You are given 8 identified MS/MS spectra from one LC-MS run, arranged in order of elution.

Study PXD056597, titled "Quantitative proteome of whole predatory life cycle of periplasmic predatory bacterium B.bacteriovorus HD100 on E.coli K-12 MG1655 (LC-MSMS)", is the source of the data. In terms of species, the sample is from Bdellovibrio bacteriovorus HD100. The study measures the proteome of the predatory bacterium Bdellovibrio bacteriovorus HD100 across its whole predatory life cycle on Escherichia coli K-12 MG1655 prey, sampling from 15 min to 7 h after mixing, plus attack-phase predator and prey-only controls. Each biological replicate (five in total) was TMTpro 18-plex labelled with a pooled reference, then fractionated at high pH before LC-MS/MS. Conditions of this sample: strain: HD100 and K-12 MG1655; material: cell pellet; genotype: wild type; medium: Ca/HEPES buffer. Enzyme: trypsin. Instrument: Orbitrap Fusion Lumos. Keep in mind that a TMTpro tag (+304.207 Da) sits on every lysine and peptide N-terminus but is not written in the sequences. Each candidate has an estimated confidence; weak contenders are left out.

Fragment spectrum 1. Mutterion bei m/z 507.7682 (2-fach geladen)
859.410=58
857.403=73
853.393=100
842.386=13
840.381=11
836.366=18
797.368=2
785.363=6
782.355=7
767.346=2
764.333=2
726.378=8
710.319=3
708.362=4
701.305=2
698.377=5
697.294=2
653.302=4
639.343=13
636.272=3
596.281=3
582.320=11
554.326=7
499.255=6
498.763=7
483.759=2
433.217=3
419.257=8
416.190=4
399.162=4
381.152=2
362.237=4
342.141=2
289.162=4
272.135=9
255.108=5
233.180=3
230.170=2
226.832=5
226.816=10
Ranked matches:
#1 GGYGSNR, probability 99%
Modifications: only the fixed ones; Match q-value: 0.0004; Protein: Microcin C7 self-immunity protein (mccF, Q6MLQ7); Neutral mass: 1013.522 Da
Explained peaks: 272.135 (y2-NH3) | 289.162 (y2) | 362.237 (b1) | 416.190 (y4-NH3) | 419.257 (b2) | 433.217 (y4) | 498.763 (parent-H2O^2) | 499.255 (parent-NH3^2) | 554.326 (a3) | 582.320 (b3) | 596.281 (y5) | 636.272 (y6-NH3) | 639.343 (b4) | 653.302 (y6) | 698.377 (a5) | 708.362 (b5-H2O) | 726.378 (b5)

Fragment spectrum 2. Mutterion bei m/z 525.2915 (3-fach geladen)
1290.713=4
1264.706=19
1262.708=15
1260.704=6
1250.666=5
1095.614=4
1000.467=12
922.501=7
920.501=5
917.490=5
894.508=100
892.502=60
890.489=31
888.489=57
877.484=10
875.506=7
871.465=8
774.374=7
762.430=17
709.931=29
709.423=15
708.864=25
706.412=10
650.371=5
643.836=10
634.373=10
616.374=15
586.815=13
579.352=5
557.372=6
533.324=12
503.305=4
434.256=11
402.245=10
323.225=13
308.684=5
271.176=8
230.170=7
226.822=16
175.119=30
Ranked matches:
#1 IRPEGEADNLR, probability 90%
Modifications: only the fixed ones; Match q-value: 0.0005; Protein: Serin protease (Bd2428, Q6MKG5); Neutral mass: 1572.853 Da
Explained peaks: 175.119 (y1) | 271.176 (y2-NH3) | 402.245 (y3) | 557.372 (b2-NH3) | 586.815 (b8^2) | 643.836 (b9^2) | 774.374 (y7) | 1000.467 (y9)

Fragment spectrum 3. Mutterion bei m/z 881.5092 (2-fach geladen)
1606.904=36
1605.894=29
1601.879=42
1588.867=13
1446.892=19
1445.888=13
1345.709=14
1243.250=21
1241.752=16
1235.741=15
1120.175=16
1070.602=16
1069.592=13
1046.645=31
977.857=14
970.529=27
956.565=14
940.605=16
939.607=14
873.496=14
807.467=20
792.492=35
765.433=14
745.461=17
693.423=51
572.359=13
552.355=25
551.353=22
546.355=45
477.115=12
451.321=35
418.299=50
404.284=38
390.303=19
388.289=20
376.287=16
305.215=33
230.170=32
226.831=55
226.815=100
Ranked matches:
#1 LQFVYNGGQK, probability 99%
Modifications: only the fixed ones; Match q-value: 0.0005; Protein: Uncharacterized protein (Bd3774, Q6MGZ1); Neutral mass: 1761.004 Da
Explained peaks: 305.215 (cleaved tag) | 390.303 (a1) | 418.299 (b1) | 451.321 (y1) | 546.355 (b2) | 693.423 (b3) | 792.492 (b4) | 807.467 (y5) | 970.529 (y6) | 1069.592 (b6) | 1070.602 (b6+i)

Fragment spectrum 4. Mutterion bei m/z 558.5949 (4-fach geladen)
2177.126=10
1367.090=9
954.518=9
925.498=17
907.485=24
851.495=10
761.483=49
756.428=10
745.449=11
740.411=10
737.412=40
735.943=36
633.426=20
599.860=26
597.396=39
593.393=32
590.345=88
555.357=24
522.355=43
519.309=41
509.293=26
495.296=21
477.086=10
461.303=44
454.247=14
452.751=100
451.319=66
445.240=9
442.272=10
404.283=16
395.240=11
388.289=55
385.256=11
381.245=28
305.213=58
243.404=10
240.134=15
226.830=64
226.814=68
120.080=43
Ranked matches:
#1 VDAFTSIKPAAAK, probability 99%
Modifications: only the fixed ones; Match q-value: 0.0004; Protein: Molybdopterin oxidoreductase, iron-sulfur binding subunit (hmoA, Q6MML9); Neutral mass: 2230.350 Da
Explained peaks: 120.080 (F immonium) | 240.134 (internal PAA) | 305.213 (cleaved tag) | 381.245 (y5^2) | 404.283 (b1) | 451.319 (y1) | 519.309 (b2) | 522.355 (y2) | 590.345 (b3) | 593.393 (y3) | 597.396 (y6^2) | 633.426 (internal SIK) | 735.943 (b8^2) | 737.412 (b4) | 761.483 (y5) | 907.485 (b6-H2O) | 925.498 (b6)

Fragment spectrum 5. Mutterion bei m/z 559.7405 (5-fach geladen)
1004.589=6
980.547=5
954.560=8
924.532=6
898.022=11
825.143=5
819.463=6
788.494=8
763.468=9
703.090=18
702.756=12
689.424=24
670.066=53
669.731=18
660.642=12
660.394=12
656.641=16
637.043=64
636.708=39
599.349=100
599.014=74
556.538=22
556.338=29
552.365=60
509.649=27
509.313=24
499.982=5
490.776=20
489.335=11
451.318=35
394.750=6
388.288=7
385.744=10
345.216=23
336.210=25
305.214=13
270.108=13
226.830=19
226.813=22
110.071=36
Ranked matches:
#1 RLSFGDLKPGDLVVHTK, probability 99%
Modifications: only the fixed ones; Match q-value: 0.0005; Protein: Transcription-repair-coupling factor (mfd, Q6MGN1); Neutral mass: 2793.666 Da
Explained peaks: 110.071 (H immonium) | 270.108 (internal PGD) | 305.214 (cleaved tag) | 336.210 (y3-H2O^2) | 345.216 (y3^2) | 385.744 (y4-H2O^2) | 394.750 (y4^2) | 451.318 (y1) | 490.776 (b6^2) | 509.313 (b8^3) | 509.649 (b8^3+i) | 552.365 (y2) | 556.338 (parent-NH3^5) | 556.538 (parent-NH3^5+i) | 599.014 (b11^3) | 599.349 (b11^3+i) | 636.708 (b12^3) | 637.043 (b12^3+i) | 669.731 (b13^3) | 689.424 (y3) | 702.756 (b14^3) | 703.090 (b14^3+i) | 763.468 (b8^2) | 788.494 (y4) | 898.022 (b11^2) | 954.560 (b12^2) | 980.547 (b6)

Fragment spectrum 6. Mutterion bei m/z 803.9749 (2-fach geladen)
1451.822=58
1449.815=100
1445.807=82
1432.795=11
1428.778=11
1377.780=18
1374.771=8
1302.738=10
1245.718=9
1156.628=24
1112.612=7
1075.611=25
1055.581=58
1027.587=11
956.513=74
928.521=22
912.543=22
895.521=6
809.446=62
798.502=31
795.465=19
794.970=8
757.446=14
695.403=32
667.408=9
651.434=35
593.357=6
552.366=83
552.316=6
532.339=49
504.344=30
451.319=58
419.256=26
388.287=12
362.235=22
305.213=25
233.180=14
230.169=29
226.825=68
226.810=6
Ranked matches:
#1 GGIYNFVTK, probability 99%
Modifications: only the fixed ones; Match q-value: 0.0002; Protein: ABC transporter permease (sufB, Q6MRA6); Neutral mass: 1605.935 Da
Explained peaks: 305.213 (cleaved tag) | 362.235 (b1) | 419.256 (b2) | 451.319 (y1) | 504.344 (a3) | 532.339 (b3) | 552.366 (y2) | 651.434 (y3) | 667.408 (a4) | 695.403 (b4) | 794.970 (parent-H2O^2) | 795.465 (parent-NH3^2) | 798.502 (y4) | 809.446 (b5) | 895.521 (y5-NH3) | 912.543 (y5) | 928.521 (a6) | 956.513 (b6) | 1027.587 (a7) | 1055.581 (b7) | 1075.611 (y6) | 1156.628 (b8) | 1245.718 (y8)

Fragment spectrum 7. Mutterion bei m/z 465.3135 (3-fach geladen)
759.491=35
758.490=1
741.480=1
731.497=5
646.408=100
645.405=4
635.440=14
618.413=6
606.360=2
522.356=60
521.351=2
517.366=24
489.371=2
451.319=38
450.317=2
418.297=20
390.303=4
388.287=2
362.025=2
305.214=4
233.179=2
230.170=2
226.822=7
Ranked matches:
#1 LVEILAK, probability 95%
Modifications: only the fixed ones; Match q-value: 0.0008; Protein: Pmm protein (pmm, Q6MRQ8); Neutral mass: 1392.919 Da
Explained peaks: 305.214 (cleaved tag) | 390.303 (a1) | 418.297 (b1) | 451.319 (y1) | 489.371 (a2) | 517.366 (b2) | 522.356 (y2) | 618.413 (a3) | 635.440 (y3) | 646.408 (b3) | 731.497 (y4-NH3) | 741.480 (b4-H2O) | 759.491 (b4)

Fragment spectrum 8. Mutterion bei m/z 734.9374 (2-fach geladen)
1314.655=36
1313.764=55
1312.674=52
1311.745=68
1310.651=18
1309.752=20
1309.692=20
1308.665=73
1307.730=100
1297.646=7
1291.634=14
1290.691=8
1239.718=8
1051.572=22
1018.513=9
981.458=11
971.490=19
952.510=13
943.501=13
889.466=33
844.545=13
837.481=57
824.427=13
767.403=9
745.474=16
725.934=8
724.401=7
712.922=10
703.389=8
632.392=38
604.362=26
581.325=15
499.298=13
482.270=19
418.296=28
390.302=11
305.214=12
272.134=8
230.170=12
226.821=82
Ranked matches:
#1 LVDIVTFTTR, probability 99%
Modifications: only the fixed ones; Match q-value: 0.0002; Protein: Guanylate kinase (gmk, P60549); Neutral mass: 1467.860 Da
Explained peaks: 305.214 (cleaved tag) | 390.302 (a1) | 418.296 (b1) | 632.392 (b3) | 724.401 (y6) | 725.934 (parent-H2O^2) | 745.474 (b4) | 837.481 (y7) | 844.545 (b5) | 952.510 (y8) | 1051.572 (y9)
Likely also present: FEWGFPLNR (2+, m/z 735.40): 499.298 (y4) | 581.325 (b2) | 703.389 (y6) | 767.403 (b3) | 824.427 (b4) | 889.466 (y7) | 971.490 (b5) | 1018.513 (y8)